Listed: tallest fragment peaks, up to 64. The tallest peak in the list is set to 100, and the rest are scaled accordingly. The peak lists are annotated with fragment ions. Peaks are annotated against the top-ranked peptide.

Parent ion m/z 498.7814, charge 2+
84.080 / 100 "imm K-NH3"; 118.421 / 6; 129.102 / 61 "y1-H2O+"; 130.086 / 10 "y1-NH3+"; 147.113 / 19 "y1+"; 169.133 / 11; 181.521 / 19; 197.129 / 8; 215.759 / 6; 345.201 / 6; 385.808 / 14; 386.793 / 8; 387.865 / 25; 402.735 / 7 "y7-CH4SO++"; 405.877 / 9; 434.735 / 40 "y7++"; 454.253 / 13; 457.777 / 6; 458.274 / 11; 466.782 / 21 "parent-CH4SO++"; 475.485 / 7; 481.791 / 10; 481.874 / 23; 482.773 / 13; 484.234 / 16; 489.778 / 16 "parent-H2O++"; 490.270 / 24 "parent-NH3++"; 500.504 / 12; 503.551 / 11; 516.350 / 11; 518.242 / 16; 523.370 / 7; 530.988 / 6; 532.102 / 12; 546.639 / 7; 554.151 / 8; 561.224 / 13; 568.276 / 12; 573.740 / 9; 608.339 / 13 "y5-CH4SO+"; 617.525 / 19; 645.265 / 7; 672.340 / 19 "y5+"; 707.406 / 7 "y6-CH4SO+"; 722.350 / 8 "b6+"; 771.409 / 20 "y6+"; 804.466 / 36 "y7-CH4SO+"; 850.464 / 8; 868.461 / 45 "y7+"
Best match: KPVYSM[+15.9949]KK (0.99)
Modifications: oxidation on M6
Chemical formula: C45H77N11O12S
Calculated monoisotopic mass: 995.5474 Da
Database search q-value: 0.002
Protein: NAD(P)H-quinone oxidoreductase subunit O, chloroplastic (KIW84_052006, A0A9D4WNY5)
Position in protein: 83-90
Measured neutral mass: 995.548 Da

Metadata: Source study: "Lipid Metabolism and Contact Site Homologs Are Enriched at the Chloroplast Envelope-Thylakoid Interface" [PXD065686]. The sample analysed here came from Lathyrus oleraceus. Recorded for this sample: material: chloroplast membrane fraction; extract: sucrose gradient membrane fraction, in-gel tryptic digest. Peptides were generated by digestion with trypsin. Mass spectrometer used: Orbitrap Eclipse.